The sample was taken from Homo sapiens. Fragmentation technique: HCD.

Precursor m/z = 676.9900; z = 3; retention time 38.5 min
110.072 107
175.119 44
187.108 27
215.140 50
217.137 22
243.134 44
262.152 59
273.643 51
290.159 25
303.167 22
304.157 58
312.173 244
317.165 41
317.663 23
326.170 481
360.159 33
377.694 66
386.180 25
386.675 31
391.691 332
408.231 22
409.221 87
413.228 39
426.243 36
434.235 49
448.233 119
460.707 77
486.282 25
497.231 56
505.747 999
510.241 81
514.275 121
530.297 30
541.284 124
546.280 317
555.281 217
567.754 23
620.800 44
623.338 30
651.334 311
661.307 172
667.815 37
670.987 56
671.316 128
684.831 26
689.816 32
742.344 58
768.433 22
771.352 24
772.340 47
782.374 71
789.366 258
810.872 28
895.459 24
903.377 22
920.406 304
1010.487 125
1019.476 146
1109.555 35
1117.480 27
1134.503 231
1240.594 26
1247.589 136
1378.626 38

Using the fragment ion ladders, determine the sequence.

The precursor, m/z 676.9900 with charge state 3+, has neutral mass 2027.948 Da.

The y-ion series, read from the C-terminus, with a start of 19.018 (water plus a proton):
y1 175.119: +156.101 = R
y2 262.152: +87.033 = S
y3 409.221: +147.069 = F
y4 546.280: +137.059 = H
y5 661.307: +115.027 = D
y6 789.366: +128.059 = Q
y7 920.406: +131.040 = M
y8 1019.476: +99.070 = V
y9 1134.503: +115.027 = D
y10 1247.589: +113.086 = L/I
y11 1378.626: +131.037 = M
Delta mass, final y ion to intact peptide (MH+): 650.33 = a gap of unknown composition

We read the b series from the N-terminus, starting from a proton (1.007):
b? 413.228: +412.221 = a gap of unknown composition
b? 514.275: +101.047 = T
b? 651.334: +137.059 = H
b? 782.374: +131.040 = M
b? 895.459: +113.085 = L/I
b? 1010.487: +115.028 = D
b? 1109.555: +99.068 = V
b? 1240.594: +131.039 = M

Combined: [412.221 Da]THMLDVMQDHFSR. These steps give only the mass of each gap. L stands for leucine or isoleucine, which have the same mass.

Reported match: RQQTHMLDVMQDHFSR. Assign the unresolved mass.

412.221: RQQ, 412.218 by calculation
Total: 2027.942 Da calculated, 2027.948 Da from the precursor.

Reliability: 99%
Assignments:
175.12 y1
262.15 y2
409.22 y3
546.28 y4
273.64 y4 2+
661.31 y5
789.37 y6
920.41 y7
460.71 y7 2+
1019.48 y8
510.24 y8 2+
1134.50 y9
567.75 y9 2+
1247.59 y10
1378.63 y11
689.82 y11 2+
413.23 b3
514.28 b4
651.33 b5
326.17 b5 2+
782.37 b6
391.69 b6 2+
895.46 b7
448.23 b7 2+
1010.49 b8
505.75 b8 2+
1109.56 b9
555.28 b9 2+
1240.59 b10
620.80 b10 2+
684.83 b11 2+
742.34 b12 2+
810.87 b13 2+
771.35 y6-H2O
772.34 y6-NH3
386.18 y6-H2O 2+
386.68 y6-NH3 2+
903.38 y7-NH3
1117.48 y9-NH3
317.17 b5-H2O 2+
497.23 b8-NH3 2+
486.28 a4
623.34 a5
670.99 parent-H2O 3+
671.32 parent-NH3 3+
360.16 int. MLD
110.07 immonium H